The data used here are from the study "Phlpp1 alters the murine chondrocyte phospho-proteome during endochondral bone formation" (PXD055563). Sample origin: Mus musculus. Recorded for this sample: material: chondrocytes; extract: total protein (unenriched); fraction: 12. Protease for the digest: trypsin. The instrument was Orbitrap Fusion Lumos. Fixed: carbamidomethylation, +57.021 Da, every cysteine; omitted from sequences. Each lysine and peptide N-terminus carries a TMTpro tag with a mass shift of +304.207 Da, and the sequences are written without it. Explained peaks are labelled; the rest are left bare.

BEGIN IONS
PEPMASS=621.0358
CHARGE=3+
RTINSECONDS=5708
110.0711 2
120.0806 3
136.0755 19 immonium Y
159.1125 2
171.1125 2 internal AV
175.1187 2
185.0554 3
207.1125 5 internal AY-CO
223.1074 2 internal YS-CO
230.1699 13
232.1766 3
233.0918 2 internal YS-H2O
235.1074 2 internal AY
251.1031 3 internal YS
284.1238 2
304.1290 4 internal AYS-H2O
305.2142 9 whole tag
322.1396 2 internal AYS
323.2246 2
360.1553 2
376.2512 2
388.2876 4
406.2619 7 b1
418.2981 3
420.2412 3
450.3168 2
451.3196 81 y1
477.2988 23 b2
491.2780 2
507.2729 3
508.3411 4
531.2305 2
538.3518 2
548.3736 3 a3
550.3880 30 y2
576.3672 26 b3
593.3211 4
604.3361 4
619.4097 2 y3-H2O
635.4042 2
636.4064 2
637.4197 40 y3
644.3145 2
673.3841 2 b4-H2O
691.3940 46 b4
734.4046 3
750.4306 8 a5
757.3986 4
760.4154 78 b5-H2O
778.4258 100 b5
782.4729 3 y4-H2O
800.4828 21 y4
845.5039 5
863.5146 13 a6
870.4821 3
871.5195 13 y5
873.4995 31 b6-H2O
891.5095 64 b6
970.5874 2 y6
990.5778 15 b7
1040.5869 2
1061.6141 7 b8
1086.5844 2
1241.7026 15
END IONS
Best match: TAVDSLVAYSVK - near certain
Mods: only the fixed ones
Molecular formula: C72[13C]14H143N15[15N]4O25
Calculated monoisotopic mass: 1860.0854 Da
Precursor mass error: +0.1 ppm
Share of listed intensity explained: 86%
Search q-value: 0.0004
Neutral mass: 1860.086 Da